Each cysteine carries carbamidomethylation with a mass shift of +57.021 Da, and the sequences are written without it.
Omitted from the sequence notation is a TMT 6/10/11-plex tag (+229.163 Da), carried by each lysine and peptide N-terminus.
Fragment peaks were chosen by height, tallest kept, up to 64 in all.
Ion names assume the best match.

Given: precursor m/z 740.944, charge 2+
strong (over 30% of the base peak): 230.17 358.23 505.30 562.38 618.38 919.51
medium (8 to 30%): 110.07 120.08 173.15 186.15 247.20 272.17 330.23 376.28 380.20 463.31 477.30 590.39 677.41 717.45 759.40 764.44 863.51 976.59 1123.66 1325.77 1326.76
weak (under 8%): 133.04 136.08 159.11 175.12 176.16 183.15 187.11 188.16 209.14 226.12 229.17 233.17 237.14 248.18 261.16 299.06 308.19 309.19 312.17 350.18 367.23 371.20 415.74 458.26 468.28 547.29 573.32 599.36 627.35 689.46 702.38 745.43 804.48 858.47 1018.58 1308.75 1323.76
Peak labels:
m/z 376.28: y1+ +K
m/z 463.31: y2+ +S
m/z 562.38: y3+ +V
m/z 677.41: y4+ +N[Deamidated]
m/z 764.44: y5+ +S
m/z 863.51: y6+ +V
m/z 976.59: y7+ +L
m/z 1123.66: y8+ +F
m/z 358.23: b1+ +Q
m/z 505.30: b2+ +F
m/z 618.38: b3+ +L
m/z 717.45: b4+ +V
m/z 804.48: b5+ +S
m/z 919.51: b6+ +N[Deamidated]
m/z 1018.58: b7+ +V
m/z 330.23: a1+
m/z 477.30: a2+
m/z 590.39: a3+
m/z 689.46: a4+
m/z 159.11: int VS-CO
m/z 187.11: int VS
m/z 233.17: int FL-CO
m/z 261.16: int FL
m/z 120.08: imm. F
m/z 230.17: whole tag
Best match: QFLVSN[Deamidated]VSK
Chance of being right: 0.99
Other contenders: n/a
Modified residues: deamidation on N6; Calculated monoisotopic mass: 1479.8703 Da; Bond coverage: 8 of 8; Source protein: Intercellular adhesion molecule 2 (Icam2, P35330); Residues: 77-85

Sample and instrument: Species sampled: Mus musculus. The sample: strain: C57BL/6J; material: pancreatic islets.